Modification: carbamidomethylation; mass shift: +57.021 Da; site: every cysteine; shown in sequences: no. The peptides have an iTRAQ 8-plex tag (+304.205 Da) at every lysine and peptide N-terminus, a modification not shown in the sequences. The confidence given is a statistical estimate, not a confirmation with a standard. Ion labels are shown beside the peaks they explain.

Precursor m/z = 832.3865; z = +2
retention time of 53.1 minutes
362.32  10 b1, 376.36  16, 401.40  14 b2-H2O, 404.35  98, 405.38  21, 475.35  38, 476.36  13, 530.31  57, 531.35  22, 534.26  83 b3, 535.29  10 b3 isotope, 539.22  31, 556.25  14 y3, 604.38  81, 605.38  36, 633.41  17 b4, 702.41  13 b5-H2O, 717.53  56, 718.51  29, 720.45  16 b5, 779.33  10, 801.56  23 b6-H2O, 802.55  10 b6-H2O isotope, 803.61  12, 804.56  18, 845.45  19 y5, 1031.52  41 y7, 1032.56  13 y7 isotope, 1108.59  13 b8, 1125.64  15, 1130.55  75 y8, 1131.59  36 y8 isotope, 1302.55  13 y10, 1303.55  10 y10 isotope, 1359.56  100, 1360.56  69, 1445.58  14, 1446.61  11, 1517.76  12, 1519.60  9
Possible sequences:
1) GGDVSVCEW[+31.9898]YR | 85%
Theoretical neutral mass: 1662.7615 Da
Neutral mass: 1662.758 Da

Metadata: Taxon: Rattus rattus. Conditions of this sample: material: INS-1E insulinoma cells; strain: INS-1E. The peptides result from digestion with trypsin. Instrument used: LTQ Orbitrap Velos. Fragmentation used: CID. Fragment masses are of low resolution, good to about 0.5 m/z.